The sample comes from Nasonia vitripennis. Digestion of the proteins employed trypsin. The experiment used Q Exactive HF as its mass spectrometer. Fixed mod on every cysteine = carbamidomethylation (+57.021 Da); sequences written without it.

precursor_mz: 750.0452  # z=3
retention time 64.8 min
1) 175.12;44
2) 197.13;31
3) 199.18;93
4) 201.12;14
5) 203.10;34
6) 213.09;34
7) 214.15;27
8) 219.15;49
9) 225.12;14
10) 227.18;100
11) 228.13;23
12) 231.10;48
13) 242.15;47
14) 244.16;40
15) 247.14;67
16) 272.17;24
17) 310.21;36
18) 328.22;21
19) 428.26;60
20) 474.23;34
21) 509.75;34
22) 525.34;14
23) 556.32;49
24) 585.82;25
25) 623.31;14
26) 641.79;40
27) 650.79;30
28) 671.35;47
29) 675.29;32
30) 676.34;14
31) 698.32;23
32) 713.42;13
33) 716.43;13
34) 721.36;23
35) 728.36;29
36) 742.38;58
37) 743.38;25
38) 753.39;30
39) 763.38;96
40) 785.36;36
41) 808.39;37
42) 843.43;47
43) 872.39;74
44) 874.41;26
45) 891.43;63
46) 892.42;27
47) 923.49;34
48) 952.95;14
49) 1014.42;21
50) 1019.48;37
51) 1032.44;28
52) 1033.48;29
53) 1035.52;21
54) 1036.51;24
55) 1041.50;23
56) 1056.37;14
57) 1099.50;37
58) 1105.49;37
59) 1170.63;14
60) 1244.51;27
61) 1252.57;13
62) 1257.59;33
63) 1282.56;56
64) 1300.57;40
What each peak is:
y1+	175.12
y5+	698.32
y6+	785.36
y7+	872.39
b2+	242.15
b10+	1036.51
y3-H2O++	203.10
y6-CH4SO+	721.36
y9-CH4SO+	1035.52
b2-NH3+	225.12
b9-H2O++	474.23
b10-NH3+	1019.48
b10-H2O++	509.75
b12-H2O++	623.31
a2+	214.15
Putative IDs:
1. QLEASVHEAALNLSSFQM[Oxidation]TR (high)
Formula: C95H154N28O33S; Calculated mass: 2247.0954 Da; Protein match: m7GpppX diphosphatase (100121865, A0A7M7GFC5); Neutral mass: 2247.114 Da